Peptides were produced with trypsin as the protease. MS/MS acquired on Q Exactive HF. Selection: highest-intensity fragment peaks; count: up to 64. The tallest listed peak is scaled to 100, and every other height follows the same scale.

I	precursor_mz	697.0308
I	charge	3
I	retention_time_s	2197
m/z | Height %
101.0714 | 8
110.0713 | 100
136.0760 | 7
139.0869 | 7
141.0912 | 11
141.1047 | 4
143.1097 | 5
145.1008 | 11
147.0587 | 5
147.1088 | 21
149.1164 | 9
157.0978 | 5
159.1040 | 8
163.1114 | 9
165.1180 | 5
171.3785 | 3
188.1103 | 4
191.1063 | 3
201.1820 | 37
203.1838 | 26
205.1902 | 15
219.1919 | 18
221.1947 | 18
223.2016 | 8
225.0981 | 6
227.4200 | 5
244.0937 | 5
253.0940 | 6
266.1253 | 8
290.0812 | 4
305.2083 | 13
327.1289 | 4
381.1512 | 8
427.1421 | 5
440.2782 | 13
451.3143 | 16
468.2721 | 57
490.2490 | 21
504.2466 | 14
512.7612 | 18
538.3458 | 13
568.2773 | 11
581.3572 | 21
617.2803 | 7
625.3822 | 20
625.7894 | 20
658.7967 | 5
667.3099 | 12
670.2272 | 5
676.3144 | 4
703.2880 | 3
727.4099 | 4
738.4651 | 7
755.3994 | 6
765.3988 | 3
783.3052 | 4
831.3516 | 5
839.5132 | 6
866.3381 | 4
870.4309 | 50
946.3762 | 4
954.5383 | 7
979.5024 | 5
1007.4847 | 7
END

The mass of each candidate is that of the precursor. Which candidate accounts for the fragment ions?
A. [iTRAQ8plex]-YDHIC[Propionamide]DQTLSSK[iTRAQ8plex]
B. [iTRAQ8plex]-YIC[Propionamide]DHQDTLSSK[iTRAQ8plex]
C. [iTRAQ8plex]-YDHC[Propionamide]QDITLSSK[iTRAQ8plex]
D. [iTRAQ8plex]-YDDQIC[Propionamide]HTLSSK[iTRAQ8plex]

Choice B ([iTRAQ8plex]-YIC[Propionamide]DHQDTLSSK[iTRAQ8plex]). Matched b and y ions stand at 10 for A, 15 for B, 8 for C and 8 for D.

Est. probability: 0.90
Peak labels: y1 451.3143, y2 538.3458, y3 625.3822, y4 738.4651, y5 839.5132, y6 954.5383, b1 468.2721, b2 581.3572, b3 755.3994, b4 870.4309, b5 1007.4847, b5++ 504.2466, b6++ 568.2773, b7++ 625.7894, b8++ 676.3144, b7-NH3++ 617.2803, b8-H2O++ 667.3099, a1 440.2782, a3 727.4099, int. DH-CO 225.0981, int. QD 244.0937, int. DH 253.0940, int. HQ 266.1253, int. C[Propionamide]D 290.0812, int. DHQ 381.1512, immonium Q 101.0714, immonium H 110.0713, immonium Y 136.0760, cleaved tag 305.2083